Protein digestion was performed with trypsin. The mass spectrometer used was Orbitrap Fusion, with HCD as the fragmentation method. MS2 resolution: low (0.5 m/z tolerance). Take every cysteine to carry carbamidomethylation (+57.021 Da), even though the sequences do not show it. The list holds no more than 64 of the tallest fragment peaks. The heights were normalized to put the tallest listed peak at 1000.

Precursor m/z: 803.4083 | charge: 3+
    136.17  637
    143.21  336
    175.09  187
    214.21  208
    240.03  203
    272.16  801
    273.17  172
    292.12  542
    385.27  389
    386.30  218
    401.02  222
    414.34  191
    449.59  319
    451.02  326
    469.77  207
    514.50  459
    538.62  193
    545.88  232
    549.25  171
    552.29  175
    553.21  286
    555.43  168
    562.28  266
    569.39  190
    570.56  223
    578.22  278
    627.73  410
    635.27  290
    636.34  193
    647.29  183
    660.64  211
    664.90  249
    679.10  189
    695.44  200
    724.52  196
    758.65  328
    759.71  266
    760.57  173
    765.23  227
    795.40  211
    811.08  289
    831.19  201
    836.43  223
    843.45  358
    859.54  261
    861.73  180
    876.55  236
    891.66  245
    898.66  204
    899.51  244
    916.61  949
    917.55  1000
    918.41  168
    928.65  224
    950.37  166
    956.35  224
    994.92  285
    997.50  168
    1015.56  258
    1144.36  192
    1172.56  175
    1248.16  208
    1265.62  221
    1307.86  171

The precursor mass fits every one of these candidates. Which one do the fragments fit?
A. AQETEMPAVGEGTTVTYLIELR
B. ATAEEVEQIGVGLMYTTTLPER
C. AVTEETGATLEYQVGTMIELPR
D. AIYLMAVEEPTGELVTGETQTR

Select C (AVTEETGATLEYQVGTMIELPR).

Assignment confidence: near certain, 99%
Identified fragments: 136.17 [Y immonium] | 143.21 [a2+] | 175.09 [y1+] | 272.16 [y2+ or b3+] | 385.27 [y3+] | 514.50 [y4+] | 627.73 [y5+] | 758.65 [y6+] | 859.54 [y7+] | 891.66 [b17++] | 898.66 [y8-H2O+] | 899.51 [y8-NH3+] | 916.61 [y8+] | 1015.56 [y9+] | 1265.62 [b12+]